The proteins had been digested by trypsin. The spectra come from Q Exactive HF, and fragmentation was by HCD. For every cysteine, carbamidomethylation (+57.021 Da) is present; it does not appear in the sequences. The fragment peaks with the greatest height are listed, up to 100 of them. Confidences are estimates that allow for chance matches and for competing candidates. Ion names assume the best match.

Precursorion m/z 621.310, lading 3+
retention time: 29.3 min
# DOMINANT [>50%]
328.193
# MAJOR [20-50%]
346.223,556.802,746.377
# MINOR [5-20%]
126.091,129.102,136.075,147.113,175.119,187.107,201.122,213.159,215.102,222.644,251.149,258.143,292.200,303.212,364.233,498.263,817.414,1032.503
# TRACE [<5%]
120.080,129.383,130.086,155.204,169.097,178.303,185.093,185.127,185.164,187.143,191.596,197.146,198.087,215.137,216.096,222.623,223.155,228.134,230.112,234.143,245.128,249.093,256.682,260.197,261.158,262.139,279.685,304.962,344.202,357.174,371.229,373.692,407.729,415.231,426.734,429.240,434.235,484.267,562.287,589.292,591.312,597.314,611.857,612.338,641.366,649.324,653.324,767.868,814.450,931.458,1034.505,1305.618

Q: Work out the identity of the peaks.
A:
y7	746.38
y2	303.21
y1	175.12
b2	215.10
y10	1032.50
y8	817.41
a2	187.11
int VT	201.12
y7^2	373.69
y6	649.32
int QS	216.10
int TQ	230.11
prec^2	931.46
int LT	215.14
y15^2	767.87
int AP	169.10
int LT-CO	187.14
int PS	185.09
y5	562.29
y13^2	653.32
int QS-H2O	198.09

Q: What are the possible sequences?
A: {"VDLTQSSVTNAPSGSDKR": "secure, 99%"}

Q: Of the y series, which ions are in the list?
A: y1, y2, y5, y6, y7, y8, y10, y13 and y15.